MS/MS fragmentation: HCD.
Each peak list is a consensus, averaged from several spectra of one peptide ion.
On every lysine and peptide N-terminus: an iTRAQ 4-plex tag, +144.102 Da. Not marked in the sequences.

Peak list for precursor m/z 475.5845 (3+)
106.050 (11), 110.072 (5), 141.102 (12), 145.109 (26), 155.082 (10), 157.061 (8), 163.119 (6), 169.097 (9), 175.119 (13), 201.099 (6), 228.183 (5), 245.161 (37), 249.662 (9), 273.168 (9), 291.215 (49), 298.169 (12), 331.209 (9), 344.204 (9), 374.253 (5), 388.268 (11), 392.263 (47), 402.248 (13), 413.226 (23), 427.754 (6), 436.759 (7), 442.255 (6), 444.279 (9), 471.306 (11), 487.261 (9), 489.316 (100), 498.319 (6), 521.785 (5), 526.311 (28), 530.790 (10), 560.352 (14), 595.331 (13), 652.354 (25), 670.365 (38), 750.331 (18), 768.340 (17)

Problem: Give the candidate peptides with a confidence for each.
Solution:
* QAS[+79.9663]ISGPAPTK (prob. 0.98)

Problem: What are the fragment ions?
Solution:
internal PA-CO	141.10
whole tag	145.11
internal GP	155.08
internal PA	169.10
y3++	245.16
b1	273.17
y1	291.22
b2	344.20
y2-H2O	374.25
y2	392.26
b3-H3PO4	413.23
y3-H2O	471.31
y3	489.32
b4-H3PO4	526.31
y4	560.35
b6-H3PO4	670.37
b6-H2O	750.33
b6	768.34

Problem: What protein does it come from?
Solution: Synapsin-1 (Syn1, O88935), residues 566 to 576.

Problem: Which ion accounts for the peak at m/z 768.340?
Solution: Assignment for m/z 768.340: b6, i.e. the first 6 residues (QASISG), charge 1+.